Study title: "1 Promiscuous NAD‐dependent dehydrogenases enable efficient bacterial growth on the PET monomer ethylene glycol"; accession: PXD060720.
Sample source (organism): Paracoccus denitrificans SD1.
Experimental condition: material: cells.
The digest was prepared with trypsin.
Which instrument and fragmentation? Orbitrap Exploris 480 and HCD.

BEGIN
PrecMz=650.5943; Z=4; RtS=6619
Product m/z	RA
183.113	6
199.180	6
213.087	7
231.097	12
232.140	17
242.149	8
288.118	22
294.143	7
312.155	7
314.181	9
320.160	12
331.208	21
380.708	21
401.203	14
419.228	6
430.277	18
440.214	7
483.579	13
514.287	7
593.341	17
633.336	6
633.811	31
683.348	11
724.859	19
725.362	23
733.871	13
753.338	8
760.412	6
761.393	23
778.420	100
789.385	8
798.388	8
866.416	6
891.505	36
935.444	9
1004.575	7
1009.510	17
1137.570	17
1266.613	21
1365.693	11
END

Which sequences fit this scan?
TGELLGAHMVGAEVTELIQGYVVGR (prob. 98%)

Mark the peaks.
232.14 is y2+, 331.21 is y3+, 430.28 is y4+, 593.34 is y5+, 778.42 is y7+, 891.51 is y8+, 288.12 is b3+, 401.20 is b4+, 514.29 is b5+, 1009.51 is b10+, 1137.57 is b12+, 1266.61 is b13+, 633.81 is b13++, 1365.69 is b14+, 683.35 is b14++, 733.87 is b15++, 798.39 is b16++, 314.18 is y3-NH3+, 633.34 is y6-NH3+, 761.39 is b8-H2O+, 724.86 is b15-H2O++, 789.39 is b16-H2O++, 213.09 is int(TE-H2O), 231.10 is int(TE), 242.15 is int(IQ), 320.16 is int(GYV), 419.23 is int(GYVV), 725.36 is b15-H2O++ isotope

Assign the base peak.
The signal at m/z 778.420 corresponds to y7+, namely the last 7 residues (QGYVVGR), charge 1+.

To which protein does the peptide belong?
Dihydrolipoyl dehydrogenase (Pden_0611, A1AZM9), residues 402 to 426.

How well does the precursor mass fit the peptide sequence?
Since the calculated m/z is 650.5942, the error works out to +0.2 ppm.